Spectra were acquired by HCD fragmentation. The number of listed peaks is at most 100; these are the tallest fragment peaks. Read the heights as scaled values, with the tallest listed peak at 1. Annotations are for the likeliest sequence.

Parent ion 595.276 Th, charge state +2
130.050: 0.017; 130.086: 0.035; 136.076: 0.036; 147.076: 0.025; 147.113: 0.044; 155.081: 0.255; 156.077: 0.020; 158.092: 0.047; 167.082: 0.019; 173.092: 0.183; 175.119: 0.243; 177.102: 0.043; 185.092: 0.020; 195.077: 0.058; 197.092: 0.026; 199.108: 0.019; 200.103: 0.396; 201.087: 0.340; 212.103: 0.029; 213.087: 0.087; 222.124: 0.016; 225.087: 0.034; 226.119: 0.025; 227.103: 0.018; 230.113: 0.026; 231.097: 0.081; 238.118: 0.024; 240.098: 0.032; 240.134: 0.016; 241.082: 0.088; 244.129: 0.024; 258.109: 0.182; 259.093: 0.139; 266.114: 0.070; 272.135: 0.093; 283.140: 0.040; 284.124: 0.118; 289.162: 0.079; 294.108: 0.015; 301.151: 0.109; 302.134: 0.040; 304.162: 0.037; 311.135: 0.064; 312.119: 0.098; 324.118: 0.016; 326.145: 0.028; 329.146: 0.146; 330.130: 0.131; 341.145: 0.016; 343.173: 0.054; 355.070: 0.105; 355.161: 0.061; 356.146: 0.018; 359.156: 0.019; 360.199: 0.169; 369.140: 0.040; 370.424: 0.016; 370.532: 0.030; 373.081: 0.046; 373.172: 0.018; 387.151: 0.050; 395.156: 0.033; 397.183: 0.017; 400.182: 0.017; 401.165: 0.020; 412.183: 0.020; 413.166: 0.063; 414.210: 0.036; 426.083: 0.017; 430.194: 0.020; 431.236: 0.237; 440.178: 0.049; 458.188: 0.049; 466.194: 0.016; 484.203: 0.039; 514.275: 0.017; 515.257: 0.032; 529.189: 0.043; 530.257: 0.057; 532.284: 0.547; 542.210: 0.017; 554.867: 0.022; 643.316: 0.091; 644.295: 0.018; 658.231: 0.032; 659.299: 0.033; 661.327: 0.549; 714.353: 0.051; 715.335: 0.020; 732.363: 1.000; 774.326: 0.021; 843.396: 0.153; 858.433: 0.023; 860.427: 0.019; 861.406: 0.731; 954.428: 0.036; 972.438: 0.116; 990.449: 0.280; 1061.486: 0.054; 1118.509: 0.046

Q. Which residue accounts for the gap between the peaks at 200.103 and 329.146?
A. The distance between the peaks is 129.043, which fits the residue mass of glutamate (E), 129.043.

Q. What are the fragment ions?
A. 175.119 -> y1 +R; 289.162 -> y2 +N; 360.199 -> y3 +A; 431.236 -> y4 +A; 532.284 -> y5 +T; 661.327 -> y6 +E; 732.363 -> y7 +A; 861.406 -> y8 +Q[+0.9840]; 990.449 -> y9 +E; 1061.486 -> y10 +A; 1118.509 -> y11 +G; 200.103 -> b3 +AGA; 329.146 -> b4 +E; 458.188 -> b5 +Q[+0.9840]; 158.092 -> y1-NH3; 272.135 -> y2-NH3; 343.173 -> y3-NH3; 414.210 -> y4-NH3; 514.275 -> y5-H2O; 515.257 -> y5-NH3; 643.316 -> y6-H2O; 644.295 -> y6-NH3; 714.353 -> y7-H2O; 715.335 -> y7-NH3; 843.396 -> y8-H2O; 972.438 -> y9-H2O; 311.135 -> b4-H2O; 440.178 -> b5-H2O; 301.151 -> a4; 430.194 -> a5; 155.081 -> internal TA-H2O; 173.092 -> internal TA; 201.087 -> internal AE; 213.087 -> internal ET-H2O; 226.119 -> internal TAA-H2O; 231.097 -> internal ET; 240.098 -> internal GAE-H2O; 241.082 -> internal EQ[+0.9840]-H2O; 244.129 -> internal TAA; 258.109 -> internal GAE; 259.093 -> internal EQ[+0.9840]; 284.124 -> internal AET-H2O; 302.134 -> internal AET; 312.119 -> internal AEQ[+0.9840]-H2O; 330.130 -> internal AEQ[+0.9840]; 373.172 -> internal AETA; 387.151 -> internal GAEQ[+0.9840]; 401.165 -> internal AEQ[+0.9840]A

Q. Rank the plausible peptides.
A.
#1 AGAEQ[+0.9840]AETAANR 99%

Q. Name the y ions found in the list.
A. y1, y2, y3, y4, y5, y6, y7, y8, y9, y10 and y11.